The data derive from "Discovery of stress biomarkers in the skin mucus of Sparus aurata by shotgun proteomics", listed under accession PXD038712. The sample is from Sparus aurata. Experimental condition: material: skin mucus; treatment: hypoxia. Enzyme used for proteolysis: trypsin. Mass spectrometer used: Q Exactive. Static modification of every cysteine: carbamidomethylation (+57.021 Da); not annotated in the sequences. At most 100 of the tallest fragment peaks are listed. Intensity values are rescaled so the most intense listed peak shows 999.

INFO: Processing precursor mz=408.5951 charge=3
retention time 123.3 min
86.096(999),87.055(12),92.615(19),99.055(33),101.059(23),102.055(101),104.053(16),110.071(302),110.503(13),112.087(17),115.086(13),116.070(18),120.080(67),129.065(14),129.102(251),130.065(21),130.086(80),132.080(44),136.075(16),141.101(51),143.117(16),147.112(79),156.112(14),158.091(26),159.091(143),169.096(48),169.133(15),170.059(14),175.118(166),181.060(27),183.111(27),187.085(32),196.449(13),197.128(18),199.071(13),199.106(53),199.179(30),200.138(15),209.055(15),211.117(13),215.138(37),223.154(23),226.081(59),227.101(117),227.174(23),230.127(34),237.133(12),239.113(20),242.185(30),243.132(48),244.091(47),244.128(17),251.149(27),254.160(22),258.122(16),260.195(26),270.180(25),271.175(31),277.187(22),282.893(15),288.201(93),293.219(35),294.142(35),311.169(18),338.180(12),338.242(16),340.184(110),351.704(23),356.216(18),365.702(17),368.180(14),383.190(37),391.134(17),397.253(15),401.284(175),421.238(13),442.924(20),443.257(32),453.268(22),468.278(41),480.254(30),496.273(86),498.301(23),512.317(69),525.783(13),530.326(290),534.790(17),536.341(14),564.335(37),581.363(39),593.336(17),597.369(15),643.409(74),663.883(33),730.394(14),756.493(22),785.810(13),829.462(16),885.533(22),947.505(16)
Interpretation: LKPELLELIR (confidence 0.99)
Formula: C57H102N14O15 | Monoisotopic mass: 1222.7649 Da | Intensity explained: 52% | Taxon: Sparus aurata | Residues whose order the peaks leave open: L1-K2
Fragment assignments: y1 at 175.118; y2 at 288.201; y3 at 401.284; y4 at 530.326; y5 at 643.409; y6 at 756.493; y7 at 885.533; b2 at 242.185; b4 at 468.278; b5 at 581.363; y1-NH3 at 158.091; y2-NH3 at 271.175; y4-H2O at 512.317; b5-NH3 at 564.335; int(PE-CO) at 199.106; int(LL-CO) at 199.179; int(EL-CO) at 215.138; int(PE) at 227.101; int(LL) at 227.174; int(EL) at 243.132; int(PEL) at 340.184; int(ELL) at 356.216; int(PELL) at 453.268; L/I immonium at 86.096; E immonium at 102.055; R-NH3 immonium at 112.087